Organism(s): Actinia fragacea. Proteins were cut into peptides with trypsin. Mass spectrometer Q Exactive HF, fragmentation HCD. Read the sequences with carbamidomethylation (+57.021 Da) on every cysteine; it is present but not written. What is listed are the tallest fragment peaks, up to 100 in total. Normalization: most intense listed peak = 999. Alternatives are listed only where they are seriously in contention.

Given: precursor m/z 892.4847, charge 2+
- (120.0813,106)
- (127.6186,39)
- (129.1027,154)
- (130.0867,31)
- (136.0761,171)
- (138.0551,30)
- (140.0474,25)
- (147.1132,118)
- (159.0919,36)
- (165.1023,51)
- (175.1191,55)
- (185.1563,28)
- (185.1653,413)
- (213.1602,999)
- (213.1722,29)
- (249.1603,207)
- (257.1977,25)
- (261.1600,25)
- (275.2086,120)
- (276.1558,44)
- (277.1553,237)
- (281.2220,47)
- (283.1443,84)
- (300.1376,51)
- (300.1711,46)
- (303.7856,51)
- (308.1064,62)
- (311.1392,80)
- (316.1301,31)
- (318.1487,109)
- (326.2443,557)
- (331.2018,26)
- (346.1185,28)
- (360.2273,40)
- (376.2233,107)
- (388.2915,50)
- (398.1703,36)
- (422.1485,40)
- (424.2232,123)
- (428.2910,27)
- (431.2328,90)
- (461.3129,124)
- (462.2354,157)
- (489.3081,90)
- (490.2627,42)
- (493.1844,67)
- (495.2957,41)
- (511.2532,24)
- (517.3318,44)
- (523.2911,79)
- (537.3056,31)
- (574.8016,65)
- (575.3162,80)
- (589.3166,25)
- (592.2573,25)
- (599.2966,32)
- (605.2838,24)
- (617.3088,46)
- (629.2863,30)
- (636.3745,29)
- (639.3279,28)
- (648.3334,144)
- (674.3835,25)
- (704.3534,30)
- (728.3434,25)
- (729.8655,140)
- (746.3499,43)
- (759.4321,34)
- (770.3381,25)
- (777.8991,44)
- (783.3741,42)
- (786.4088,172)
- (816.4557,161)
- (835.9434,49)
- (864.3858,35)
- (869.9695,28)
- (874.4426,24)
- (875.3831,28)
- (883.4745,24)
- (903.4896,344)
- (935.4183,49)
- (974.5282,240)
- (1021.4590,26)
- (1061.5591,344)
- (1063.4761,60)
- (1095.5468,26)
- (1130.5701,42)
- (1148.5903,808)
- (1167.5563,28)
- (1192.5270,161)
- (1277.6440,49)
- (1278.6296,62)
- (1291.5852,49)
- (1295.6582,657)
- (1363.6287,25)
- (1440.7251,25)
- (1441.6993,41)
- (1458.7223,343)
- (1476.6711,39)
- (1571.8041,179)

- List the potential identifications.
  IVLYFSSASGNQEIKK [99%]

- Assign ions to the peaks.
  {"y1+ +K": 147.1132, "y2+ +K": 275.2086, "y3+ +I": 388.2915, "y4+ +E": 517.3318, "y6+ +NQ": 759.4321, "y7+ +G": 816.4557, "y8+ +S": 903.4896, "y9+ +A": 974.5282, "y10+ +S": 1061.5591, "y11+ +S": 1148.5903, "y11++": 574.8016, "y12+ +F": 1295.6582, "y12++": 648.3334, "y13+ +Y": 1458.7223, "y13++": 729.8655, "y14+ +L": 1571.8041, "y14++": 786.4088, "y15++ +V": 835.9434, "b2+ +IV": 213.1602, "b3+ +L": 326.2443, "b4+ +Y": 489.3081, "b5+ +F": 636.3745, "y1-H2O+": 129.1027, "y1-NH3+": 130.0867, "y2-H2O+": 257.1977, "y11-H2O+": 1130.5701, "y12-H2O+": 1277.6440, "y12-NH3+": 1278.6296, "y12-H2O++": 639.3279, "y13-H2O+": 1440.7251, "y13-NH3+": 1441.6993, "y14-NH3++": 777.8991, "a2+": 185.1653, "a4+": 461.3129, "p-H2O++": 883.4745, "int. LY-CO": 249.1603, "int. LY": 277.1553, "int. YF-CO": 283.1443, "int. YF": 311.1392, "int. VLY": 376.2233, "int. YFS": 398.1703, "int. LYF": 424.2232, "int. LYFS": 511.2532, "int. VLYF": 523.2911, "immonium F": 120.0813, "immonium Y": 136.0761}